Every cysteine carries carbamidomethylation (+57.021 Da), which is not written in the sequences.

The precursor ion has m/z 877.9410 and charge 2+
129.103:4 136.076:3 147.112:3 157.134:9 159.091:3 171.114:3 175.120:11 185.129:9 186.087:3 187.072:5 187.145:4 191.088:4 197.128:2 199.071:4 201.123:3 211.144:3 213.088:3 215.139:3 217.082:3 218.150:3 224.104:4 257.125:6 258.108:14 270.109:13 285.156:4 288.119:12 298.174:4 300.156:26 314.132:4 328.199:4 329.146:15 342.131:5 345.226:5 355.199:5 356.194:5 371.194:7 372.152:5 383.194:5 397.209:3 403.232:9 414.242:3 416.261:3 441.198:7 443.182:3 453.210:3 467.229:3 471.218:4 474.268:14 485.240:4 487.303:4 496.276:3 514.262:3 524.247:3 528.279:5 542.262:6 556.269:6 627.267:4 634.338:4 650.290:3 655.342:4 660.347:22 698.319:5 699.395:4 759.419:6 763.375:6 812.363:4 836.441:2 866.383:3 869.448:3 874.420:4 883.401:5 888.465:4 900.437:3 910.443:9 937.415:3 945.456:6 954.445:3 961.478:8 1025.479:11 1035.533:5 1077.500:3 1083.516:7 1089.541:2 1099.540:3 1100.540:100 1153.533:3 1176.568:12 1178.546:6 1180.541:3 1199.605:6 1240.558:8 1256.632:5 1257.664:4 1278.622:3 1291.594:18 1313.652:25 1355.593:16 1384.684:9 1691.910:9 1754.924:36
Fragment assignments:
- 1100.54: y10
- 300.16: b3
- 1313.65: y13
- 660.35: y6
- 329.15: internal-ADAA
- 258.11: internal-ADA
- 474.27: y5
- 1384.68: y14
- 157.13: a2
- 403.23: y4
- 185.13: b2
- 441.20: internal-VPDE
- 1083.52: y10-NH3
- 371.19: b4
- 1199.61: y11
- 556.27: b7
- 759.42: y7
- 257.13: internal-ANA
- 542.26: y10-NH3 2+
- 1256.63: y12
- 528.28: a7
- 342.13: internal-PDE
- 698.32: internal-PDEVWA
- 129.10: y1-H2O
- 888.47: y8
- 655.34: b8
- 285.16: internal-AGGV
- 159.09: W immonium
- 186.09: internal-AGG
- 218.15: y2
- 147.11: y1
- 201.12: y2-NH3
Leading candidate: IADAAGGVPDEVWANAAK
Confidence in the match: almost certain
Modified residues: none; Formula: C77H119N21O26; Theoretical neutral mass: 1753.8635 Da; Explained intensity: 49%; Bonds covered: 14 of 17; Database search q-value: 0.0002; Protein: Carboxymuconolactone decarboxylase family protein (SRIMR7_39220, A0ABY3ZDJ5); Position in protein: 100-117; Observed mass: 1753.867 Da

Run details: Sampled organism(s): Streptomyces rimosus subsp. rimosus. Experimental condition: material: cells. The proteins had been digested by trypsin. Instrument = Q Exactive HF. Note that fragments of known charge are reported as if singly charged.